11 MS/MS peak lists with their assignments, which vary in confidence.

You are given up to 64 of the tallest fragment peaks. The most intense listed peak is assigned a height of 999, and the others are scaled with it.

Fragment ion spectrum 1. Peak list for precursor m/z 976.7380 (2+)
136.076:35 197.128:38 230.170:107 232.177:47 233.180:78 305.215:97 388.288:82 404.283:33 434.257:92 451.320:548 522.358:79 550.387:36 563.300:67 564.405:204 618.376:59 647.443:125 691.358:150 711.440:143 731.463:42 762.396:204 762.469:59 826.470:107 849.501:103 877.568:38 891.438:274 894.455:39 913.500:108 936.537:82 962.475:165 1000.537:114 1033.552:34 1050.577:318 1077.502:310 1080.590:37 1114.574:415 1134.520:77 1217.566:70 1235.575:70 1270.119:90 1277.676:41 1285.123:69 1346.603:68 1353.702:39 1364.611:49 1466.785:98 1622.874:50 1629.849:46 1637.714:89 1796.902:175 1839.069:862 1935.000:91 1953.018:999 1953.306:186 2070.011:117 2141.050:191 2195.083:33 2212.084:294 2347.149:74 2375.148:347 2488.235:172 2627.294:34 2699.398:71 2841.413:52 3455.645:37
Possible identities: no confident match

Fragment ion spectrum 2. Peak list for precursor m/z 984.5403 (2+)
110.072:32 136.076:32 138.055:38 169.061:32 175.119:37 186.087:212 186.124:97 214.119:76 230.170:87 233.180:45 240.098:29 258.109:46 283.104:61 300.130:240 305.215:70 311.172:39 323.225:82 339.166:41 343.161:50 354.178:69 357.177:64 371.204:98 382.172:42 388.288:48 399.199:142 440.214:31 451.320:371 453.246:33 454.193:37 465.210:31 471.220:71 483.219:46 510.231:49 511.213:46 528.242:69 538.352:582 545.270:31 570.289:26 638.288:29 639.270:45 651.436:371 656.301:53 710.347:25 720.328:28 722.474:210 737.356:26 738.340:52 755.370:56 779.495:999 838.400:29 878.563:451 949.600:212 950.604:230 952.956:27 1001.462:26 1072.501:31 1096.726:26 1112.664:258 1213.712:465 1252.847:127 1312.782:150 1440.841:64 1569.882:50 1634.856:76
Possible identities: none found

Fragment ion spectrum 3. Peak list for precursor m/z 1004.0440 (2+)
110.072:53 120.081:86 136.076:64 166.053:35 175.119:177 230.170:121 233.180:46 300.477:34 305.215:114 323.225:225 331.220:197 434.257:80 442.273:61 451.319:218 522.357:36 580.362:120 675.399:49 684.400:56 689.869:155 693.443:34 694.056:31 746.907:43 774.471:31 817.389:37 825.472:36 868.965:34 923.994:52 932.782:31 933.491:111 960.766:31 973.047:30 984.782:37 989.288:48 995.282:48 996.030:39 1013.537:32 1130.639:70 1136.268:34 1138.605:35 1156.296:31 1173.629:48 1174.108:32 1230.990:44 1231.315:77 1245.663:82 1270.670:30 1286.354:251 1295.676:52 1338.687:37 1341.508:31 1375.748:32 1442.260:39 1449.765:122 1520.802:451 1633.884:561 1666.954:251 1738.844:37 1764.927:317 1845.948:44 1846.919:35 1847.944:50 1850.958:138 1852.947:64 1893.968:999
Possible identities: not identified

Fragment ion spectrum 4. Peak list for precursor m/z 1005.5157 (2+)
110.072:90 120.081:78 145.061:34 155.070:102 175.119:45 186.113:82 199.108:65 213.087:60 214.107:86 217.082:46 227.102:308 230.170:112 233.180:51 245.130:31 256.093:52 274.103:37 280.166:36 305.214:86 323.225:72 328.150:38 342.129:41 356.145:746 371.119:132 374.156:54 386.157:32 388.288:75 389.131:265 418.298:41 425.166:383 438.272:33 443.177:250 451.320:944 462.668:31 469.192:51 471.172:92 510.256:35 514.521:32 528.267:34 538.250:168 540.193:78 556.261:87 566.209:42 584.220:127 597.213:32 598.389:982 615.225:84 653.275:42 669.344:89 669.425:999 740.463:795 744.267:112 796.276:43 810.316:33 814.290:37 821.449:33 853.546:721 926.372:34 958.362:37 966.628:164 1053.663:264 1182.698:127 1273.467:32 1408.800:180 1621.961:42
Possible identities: no confident match

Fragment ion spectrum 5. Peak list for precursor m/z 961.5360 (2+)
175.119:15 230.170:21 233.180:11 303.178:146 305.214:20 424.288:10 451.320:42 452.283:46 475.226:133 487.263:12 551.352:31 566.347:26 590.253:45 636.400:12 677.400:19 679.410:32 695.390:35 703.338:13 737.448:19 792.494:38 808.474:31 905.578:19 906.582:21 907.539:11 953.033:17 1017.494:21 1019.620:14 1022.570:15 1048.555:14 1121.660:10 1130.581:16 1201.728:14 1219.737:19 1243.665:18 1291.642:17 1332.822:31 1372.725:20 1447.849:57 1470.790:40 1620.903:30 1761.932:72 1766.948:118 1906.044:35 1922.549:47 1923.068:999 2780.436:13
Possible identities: {"[TMTpro]-M[Oxidation]QIVRLRTEDGQR": "25%"}
Fragment matches: 175.119: y(1)+; 303.178: y(2)+; 305.214: tag ion; 475.226: y(4)+; 953.033: prec-NH3++; 1130.581: y(9)+; 1447.849: b(9)+; 1470.790: y(12)+

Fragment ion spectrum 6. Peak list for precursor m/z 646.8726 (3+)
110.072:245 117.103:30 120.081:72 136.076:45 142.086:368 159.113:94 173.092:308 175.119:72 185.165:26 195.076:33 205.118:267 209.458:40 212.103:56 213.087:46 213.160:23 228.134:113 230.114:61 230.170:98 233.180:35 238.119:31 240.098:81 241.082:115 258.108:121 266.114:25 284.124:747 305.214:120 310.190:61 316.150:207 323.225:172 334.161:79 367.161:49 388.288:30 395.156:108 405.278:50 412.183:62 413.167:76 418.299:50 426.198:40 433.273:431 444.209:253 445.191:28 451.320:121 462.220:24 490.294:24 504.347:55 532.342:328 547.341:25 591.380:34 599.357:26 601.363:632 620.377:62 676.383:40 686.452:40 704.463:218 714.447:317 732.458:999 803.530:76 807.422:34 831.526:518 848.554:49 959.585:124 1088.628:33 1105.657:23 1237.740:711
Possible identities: unidentified

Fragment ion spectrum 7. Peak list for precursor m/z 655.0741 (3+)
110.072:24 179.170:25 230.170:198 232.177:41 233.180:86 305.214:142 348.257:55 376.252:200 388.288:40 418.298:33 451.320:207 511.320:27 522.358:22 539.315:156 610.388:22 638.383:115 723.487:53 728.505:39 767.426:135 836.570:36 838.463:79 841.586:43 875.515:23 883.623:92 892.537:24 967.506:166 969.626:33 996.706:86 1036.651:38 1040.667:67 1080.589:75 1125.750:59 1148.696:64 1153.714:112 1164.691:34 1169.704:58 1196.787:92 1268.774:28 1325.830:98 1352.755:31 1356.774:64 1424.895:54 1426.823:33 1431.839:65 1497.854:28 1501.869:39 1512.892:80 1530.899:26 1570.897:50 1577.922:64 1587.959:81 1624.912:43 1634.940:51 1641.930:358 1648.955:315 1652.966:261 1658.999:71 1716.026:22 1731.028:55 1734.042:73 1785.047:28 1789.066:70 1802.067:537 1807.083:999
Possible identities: no confident match

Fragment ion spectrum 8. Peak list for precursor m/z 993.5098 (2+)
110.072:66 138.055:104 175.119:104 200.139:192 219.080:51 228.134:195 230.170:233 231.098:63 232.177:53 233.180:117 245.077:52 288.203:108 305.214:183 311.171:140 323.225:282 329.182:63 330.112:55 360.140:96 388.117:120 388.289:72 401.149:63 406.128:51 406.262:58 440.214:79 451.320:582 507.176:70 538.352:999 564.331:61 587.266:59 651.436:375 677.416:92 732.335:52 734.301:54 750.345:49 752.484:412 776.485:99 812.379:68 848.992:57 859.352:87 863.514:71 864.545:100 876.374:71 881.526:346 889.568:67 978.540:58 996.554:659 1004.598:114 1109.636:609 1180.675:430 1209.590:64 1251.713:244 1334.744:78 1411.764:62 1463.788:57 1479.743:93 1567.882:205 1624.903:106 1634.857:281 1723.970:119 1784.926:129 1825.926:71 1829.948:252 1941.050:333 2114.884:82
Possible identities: no confident match

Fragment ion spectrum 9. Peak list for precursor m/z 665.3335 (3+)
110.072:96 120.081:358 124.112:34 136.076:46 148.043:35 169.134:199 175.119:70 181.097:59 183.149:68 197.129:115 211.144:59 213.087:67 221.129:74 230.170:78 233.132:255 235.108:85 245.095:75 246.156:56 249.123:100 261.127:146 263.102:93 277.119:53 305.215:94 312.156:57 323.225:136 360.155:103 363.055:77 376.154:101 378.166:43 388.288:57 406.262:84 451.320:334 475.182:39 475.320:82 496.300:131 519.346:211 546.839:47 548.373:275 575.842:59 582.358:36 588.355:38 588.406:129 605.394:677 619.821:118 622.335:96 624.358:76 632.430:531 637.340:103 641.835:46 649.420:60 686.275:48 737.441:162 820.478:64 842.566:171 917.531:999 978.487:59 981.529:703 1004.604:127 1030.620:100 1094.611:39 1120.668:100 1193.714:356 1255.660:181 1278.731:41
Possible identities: none found

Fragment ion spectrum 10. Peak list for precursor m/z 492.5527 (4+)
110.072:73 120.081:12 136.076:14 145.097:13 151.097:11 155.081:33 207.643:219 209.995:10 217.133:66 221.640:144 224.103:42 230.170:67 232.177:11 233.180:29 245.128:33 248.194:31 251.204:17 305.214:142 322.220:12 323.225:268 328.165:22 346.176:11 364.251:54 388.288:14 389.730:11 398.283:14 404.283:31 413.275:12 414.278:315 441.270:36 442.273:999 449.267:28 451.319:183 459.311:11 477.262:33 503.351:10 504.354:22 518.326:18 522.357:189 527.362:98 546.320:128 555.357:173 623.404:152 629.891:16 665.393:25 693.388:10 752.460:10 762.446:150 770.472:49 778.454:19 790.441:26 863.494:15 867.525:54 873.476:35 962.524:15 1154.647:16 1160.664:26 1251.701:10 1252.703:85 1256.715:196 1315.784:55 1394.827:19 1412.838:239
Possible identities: none found

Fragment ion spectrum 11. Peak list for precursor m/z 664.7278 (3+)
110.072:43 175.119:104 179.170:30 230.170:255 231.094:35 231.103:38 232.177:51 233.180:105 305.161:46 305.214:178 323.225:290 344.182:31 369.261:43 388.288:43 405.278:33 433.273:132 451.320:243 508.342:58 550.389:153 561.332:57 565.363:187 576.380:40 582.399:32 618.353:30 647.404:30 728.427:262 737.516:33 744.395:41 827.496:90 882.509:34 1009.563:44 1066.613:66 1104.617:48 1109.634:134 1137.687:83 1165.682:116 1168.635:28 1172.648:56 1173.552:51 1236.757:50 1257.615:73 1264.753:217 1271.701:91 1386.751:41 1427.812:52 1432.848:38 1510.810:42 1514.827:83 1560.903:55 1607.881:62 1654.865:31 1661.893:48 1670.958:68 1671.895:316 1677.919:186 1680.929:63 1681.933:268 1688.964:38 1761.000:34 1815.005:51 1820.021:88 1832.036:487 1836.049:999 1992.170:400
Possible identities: no peptide assigned

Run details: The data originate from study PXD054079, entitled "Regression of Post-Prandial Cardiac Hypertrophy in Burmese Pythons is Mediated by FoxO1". Sample species: Python bivittatus. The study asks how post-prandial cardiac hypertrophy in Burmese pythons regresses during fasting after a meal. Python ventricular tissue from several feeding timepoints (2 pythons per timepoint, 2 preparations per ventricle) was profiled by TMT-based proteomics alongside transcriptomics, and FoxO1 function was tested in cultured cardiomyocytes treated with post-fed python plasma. Protein digestion was performed with trypsin. The instrument in this experiment was Q Exactive HF-X. Charge deconvolution was applied to those fragments whose charge was readable.